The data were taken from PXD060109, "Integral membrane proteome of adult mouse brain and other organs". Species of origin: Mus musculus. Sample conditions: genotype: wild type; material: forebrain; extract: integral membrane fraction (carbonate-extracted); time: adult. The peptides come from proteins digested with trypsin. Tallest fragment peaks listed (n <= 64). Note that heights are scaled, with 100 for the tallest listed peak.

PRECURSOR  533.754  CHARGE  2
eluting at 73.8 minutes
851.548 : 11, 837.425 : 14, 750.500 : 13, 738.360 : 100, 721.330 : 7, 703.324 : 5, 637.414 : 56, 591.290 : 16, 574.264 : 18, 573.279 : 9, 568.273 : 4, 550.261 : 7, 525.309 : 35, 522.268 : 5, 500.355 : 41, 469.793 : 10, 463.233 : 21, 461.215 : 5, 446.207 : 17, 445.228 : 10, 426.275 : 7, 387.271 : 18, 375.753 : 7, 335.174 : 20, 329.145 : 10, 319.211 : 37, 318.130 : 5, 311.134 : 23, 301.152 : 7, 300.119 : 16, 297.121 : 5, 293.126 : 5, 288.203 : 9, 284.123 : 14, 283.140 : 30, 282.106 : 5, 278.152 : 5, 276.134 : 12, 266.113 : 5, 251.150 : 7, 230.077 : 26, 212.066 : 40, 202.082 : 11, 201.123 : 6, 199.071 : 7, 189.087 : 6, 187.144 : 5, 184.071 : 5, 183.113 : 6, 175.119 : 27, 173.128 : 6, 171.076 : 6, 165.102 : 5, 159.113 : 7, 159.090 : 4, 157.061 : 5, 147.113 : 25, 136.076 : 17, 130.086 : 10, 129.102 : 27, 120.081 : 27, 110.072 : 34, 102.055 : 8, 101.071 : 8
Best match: (fo)-NSVFQQGMK
ID confidence: very likely
Modified residues: formylation on the N-terminus; Formula: C45H71N13O15S; Calculated mass: 1065.4913 Da; Explained intensity: 46%; Bond coverage: 7 of 8
Peak identities:
- 147.113: y1
- 278.152: y2
- 335.174: y3
- 463.233: y4
- 591.290: y5
- 738.360: y6
- 837.425: y7
- 230.077: b2
- 329.145: b3
- 129.102: y1-H2O
- 130.086: y1-NH3
- 446.207: y4-NH3
- 574.264: y5-NH3
- 721.330: y6-NH3
- 212.066: b2-H2O
- 311.134: b3-H2O
- 202.082: a2
- 301.152: a3
- 276.134: int. FQ
- 461.215: int. FQQG
- 101.071: imm(Q)
- 120.081: imm(F)